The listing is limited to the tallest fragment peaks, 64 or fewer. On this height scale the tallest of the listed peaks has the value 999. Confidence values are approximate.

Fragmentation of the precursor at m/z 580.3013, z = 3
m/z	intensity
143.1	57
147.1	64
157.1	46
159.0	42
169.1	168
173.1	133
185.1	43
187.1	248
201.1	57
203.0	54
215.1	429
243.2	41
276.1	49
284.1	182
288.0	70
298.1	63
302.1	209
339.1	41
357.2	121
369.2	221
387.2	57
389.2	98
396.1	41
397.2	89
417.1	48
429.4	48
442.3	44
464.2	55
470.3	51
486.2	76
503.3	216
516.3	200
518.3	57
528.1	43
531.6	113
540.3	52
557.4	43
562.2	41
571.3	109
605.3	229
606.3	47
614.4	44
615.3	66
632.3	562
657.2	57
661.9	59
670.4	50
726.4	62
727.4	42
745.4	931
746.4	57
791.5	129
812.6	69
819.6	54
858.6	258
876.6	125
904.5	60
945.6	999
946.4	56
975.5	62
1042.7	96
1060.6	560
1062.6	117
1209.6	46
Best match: TGEEIFGTIGMR[Label:13C(6)15N(4)]PNAK[Label:13C(6)15N(2)]
Estimated confidence: high
Not ruled out: n/a
Chemical formula: C62[13C]12H121N15[15N]6O24S
Error: -1.0 ppm
Explained intensity: 18%
Protein match: Protein arginine N-methyltransferase 1 (PRMT1, Q99873)
Residues: 327-342
Organism: Homo sapiens
Order not fixed by the main ion series: G7-T8, G10-K16
Matched peaks:
y11++	605.3
y9++ or b10++	503.3
y5++ or y8+++	302.1
y7	791.5
y10	1062.6
y10++	531.6
a4	389.2
b3	288.0
y13++	726.4
y8	904.5
y12++	661.9
y15++	819.6
b4	417.1
y11	1209.6
b2	159.0

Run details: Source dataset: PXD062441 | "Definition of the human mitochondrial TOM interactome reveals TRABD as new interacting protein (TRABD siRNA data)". Taxon: Homo sapiens. Sample details: strain: HEK293 Flp-In T-REx; material: whole cell lysate; medium: SILAC DMEM high glucose with 10% dialyzed FBS; time: 72 h after siRNA transfection; silac mix: TRABD siRNA versus non-targeting siRNA. Proteolytic enzyme: trypsin. Peptides were fragmented with HCD and the spectra were recorded on Orbitrap Ascend. MS2 resolution: low (0.5 m/z tolerance).